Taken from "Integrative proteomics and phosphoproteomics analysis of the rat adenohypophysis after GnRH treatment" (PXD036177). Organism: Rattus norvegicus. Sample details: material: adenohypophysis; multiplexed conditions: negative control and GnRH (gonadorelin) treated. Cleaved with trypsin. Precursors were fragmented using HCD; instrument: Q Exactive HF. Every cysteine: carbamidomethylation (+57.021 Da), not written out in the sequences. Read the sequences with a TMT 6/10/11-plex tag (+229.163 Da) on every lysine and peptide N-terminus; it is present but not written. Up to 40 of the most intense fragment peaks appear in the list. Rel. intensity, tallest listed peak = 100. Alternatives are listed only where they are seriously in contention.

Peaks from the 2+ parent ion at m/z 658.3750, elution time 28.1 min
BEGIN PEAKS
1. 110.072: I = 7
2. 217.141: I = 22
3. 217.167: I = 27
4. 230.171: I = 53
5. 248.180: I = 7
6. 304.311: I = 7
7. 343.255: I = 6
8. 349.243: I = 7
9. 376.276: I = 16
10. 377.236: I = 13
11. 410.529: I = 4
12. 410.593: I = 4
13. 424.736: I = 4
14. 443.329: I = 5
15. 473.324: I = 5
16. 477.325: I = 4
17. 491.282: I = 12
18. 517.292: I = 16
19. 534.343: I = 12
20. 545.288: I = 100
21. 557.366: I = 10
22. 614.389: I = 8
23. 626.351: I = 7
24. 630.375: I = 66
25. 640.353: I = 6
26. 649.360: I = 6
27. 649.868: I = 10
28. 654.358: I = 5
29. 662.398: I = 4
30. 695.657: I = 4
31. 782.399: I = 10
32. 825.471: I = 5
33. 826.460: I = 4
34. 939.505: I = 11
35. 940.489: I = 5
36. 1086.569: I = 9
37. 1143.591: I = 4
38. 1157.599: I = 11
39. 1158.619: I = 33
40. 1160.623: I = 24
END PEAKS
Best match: FNYQGTK (0.99)
Modified residues: only the fixed ones | Theoretical neutral mass: 1314.7338 Da | Precursor mass error: +1.3 ppm | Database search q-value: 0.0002 | Organism: Rattus norvegicus | Observed mass: 1314.735 Da | Order not fixed by the main ion series: none
Identified fragments: 230.171 intact tag; 376.276 y1; 377.236 b1; 491.282 b2; 534.343 y3; 939.505 y6; 649.868 prec-NH3(2+); 782.399 b4; 626.351 a3; 349.243 a1; 649.360 prec-H2O(2+); 940.489 b6; 825.471 y5; 477.325 y2; 662.398 y4